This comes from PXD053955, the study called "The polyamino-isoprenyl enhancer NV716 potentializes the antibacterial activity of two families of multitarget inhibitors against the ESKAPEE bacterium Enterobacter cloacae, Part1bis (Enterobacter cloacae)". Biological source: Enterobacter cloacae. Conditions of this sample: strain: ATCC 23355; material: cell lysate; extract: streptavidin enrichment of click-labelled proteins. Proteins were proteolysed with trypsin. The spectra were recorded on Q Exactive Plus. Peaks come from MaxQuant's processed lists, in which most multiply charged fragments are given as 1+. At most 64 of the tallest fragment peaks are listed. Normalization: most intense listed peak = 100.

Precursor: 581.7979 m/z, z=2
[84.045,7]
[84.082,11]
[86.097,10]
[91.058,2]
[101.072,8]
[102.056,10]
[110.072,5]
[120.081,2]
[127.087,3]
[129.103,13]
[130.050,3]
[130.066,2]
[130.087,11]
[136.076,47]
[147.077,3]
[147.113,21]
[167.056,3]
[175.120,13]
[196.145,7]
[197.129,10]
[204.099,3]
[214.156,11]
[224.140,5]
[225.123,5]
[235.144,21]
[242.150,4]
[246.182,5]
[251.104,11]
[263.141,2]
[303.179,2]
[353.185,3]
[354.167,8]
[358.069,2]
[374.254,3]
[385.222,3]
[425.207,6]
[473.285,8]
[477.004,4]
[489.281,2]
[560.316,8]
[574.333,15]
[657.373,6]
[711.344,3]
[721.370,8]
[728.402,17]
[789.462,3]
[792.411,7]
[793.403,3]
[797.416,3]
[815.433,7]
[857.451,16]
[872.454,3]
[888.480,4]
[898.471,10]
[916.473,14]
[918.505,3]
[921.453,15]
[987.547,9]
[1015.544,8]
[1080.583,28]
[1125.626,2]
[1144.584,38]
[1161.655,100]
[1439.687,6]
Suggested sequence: QLEAM(ox)TGLQR - high, 99%
PTMs: oxidation on M5 | Elemental formula: C47H83N15O17S | Calculated mass: 1161.5812 Da | Cleavages seen: 7 of 9 | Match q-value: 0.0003 | Protein: SEC-C domain-containing protein (HWQ14_16325, A0A7H8UI14) | Location: 369-378 | Species: Enterobacter cloacae | Observed mass: 1161.581 Da | Stretches of unproven order: Q1-L2, G7-L8
Annotation:
[84.045,7] <immonium E-H2O>
[84.082,11] <?>
[86.097,10] <immonium L/I>
[91.058,2] <?>
[101.072,8] <a1>
[102.056,10] <immonium E>
[110.072,5] <?>
[120.081,2] <?>
[127.087,3] <?>
[129.103,13] <?>
[130.050,3] <?>
[130.066,2] <?>
[130.087,11] <?>
[136.076,47] <?>
[147.077,3] <?>
[147.113,21] <?>
[167.056,3] <?>
[175.120,13] <y1>
[196.145,7] <?>
[197.129,10] <?>
[204.099,3] <?>
[214.156,11] <a2>
[224.140,5] <b2-H2O>
[225.123,5] <b2-NH3>
[235.144,21] <?>
[242.150,4] <b2>
[246.182,5] <?>
[251.104,11] <?>
[263.141,2] <?>
[303.179,2] <y2>
[353.185,3] <b3-H2O>
[354.167,8] <b3-NH3>
[358.069,2] <?>
[374.254,3] <?>
[385.222,3] <?>
[425.207,6] <b4-NH3>
[473.285,8] <y4>
[477.004,4] <?>
[489.281,2] <?>
[560.316,8] <?>
[574.333,15] <y5>
[657.373,6] <y6-CH4SO>
[711.344,3] <?>
[721.370,8] <y6>
[728.402,17] <?>
[789.462,3] <?>
[792.411,7] <y7>
[793.403,3] <?>
[797.416,3] <?>
[815.433,7] <?>
[857.451,16] <y8-CH4SO>
[872.454,3] <?>
[888.480,4] <?>
[898.471,10] <?>
[916.473,14] <?>
[918.505,3] <?>
[921.453,15] <y8>
[987.547,9] <?>
[1015.544,8] <?>
[1080.583,28] <?>
[1125.626,2] <?>
[1144.584,38] <?>
[1161.655,100] <?>
[1439.687,6] <?>